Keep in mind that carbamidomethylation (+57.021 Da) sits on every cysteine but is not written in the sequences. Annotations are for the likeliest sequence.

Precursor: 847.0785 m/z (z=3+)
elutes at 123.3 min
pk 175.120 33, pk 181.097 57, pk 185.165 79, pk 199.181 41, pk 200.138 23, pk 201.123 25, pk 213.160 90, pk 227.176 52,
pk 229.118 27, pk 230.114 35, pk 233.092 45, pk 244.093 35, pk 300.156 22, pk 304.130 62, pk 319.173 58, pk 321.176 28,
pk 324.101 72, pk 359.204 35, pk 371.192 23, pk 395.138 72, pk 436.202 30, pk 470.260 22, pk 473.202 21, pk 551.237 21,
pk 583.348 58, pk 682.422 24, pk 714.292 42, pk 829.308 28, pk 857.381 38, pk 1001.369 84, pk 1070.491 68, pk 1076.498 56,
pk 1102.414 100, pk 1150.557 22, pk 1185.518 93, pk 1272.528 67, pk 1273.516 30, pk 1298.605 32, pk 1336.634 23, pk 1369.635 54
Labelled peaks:
mz,ion
321.176,y_3 +SSK
436.202,y_4 +D
551.237,y_5 +D
714.292,y_6 +Y
829.308,y_7 +D
1001.369,y_9 +GD
1102.414,y_10 +T
1272.528,y_12 +GI
213.160,b_2 +VI
583.348,b_6
682.422,b_7 +V
185.165,a_2
300.156,VEA internal
371.192,VEAA internal
473.202,TQDQ internal
Possible peptides:
1. VIVEAAVTQDQLGITGDDYDDSSK: 0.90
Modifications: none
Elemental formula: C107H171N27O44
Calculated mass: 2538.1973 Da
Explained intensity: 39%
Cleavages seen: 11 of 23
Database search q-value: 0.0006
Protein match: Actin-depolymerizing factor 1, isoforms a/b (F53E2.2, Q07750)

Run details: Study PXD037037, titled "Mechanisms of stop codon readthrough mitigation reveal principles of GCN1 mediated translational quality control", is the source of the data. The study covers Caenorhabditis elegans and Homo sapiens. Digestion of the proteins employed trypsin. The fragmentation method was HCD, and the measurements were made on Q Exactive HF.